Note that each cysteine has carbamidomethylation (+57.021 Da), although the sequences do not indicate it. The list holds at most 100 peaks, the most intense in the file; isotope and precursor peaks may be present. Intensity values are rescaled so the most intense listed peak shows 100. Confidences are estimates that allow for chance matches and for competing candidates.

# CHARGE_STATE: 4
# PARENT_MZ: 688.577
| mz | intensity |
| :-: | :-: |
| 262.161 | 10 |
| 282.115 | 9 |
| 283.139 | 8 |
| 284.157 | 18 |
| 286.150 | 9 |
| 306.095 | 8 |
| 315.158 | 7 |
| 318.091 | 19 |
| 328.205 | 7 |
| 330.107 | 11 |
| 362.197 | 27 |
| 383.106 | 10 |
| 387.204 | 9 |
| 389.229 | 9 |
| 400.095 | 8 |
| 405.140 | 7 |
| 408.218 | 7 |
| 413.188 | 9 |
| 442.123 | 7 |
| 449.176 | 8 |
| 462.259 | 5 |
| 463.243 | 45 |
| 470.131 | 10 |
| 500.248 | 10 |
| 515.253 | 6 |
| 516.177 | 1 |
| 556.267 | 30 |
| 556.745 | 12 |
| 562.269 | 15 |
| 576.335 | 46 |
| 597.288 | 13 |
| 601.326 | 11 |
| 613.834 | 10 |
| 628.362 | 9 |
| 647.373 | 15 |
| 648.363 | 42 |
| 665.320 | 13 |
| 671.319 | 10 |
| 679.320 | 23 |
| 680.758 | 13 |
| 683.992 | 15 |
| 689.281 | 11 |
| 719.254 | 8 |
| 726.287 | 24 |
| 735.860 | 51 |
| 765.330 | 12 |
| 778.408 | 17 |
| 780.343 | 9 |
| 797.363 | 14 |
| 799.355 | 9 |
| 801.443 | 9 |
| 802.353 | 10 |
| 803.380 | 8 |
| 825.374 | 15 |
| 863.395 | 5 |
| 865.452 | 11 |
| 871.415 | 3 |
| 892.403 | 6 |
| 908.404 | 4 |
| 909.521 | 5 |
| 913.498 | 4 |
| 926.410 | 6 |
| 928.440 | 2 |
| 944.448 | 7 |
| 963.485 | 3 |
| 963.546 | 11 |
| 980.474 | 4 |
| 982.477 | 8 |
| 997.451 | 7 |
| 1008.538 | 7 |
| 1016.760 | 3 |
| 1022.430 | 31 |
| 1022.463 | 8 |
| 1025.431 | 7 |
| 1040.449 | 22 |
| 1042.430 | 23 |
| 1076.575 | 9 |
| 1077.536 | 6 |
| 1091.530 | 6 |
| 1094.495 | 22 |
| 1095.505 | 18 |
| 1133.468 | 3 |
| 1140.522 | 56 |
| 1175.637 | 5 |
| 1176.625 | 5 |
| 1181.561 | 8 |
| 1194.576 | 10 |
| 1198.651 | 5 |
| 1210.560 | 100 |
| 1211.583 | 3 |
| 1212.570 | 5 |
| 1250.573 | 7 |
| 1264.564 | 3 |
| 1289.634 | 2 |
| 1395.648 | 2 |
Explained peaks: 318.091 [internal DDS]; 362.197 [y4]; 413.188 [b8^2]; 463.243 [y5]; 562.269 [internal FLWD]; 576.335 [y6]; 647.373 [y7]; 679.320 [b13^2]; 726.287 [b7]; 735.860 [b14^2]; 778.408 [y8]; 797.363 [b22^3]; 825.374 [b8]; 863.395 [y25^3]; 865.452 [y9]; 908.404 [b9-H2O]; 926.410 [b9]; 980.474 [y10]; 1022.430 [b10-H2O]; 1040.449 [b10]; 1210.560 [b12]; 1264.564 [y12-NH3]
Top hit: YGGHSSHVTNVAFLWDDSMALTTGGK
Reliability: 99%
Formula: C121H179N33O39S | Backbone bonds with an ion: 15 of 25 | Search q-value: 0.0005 | Protein match: Echinoderm microtubule-associated protein-like 2 (Eml2, Q7TNG5) | Residues: 614-639 | Species: Mus musculus | Observed mass: 2750.279 Da

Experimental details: Sample: Mus musculus. The digesting enzyme was trypsin. The instrument in this experiment was timsTOF Pro. Where isotope peaks gave a fragment's charge, it was converted to its singly charged m/z.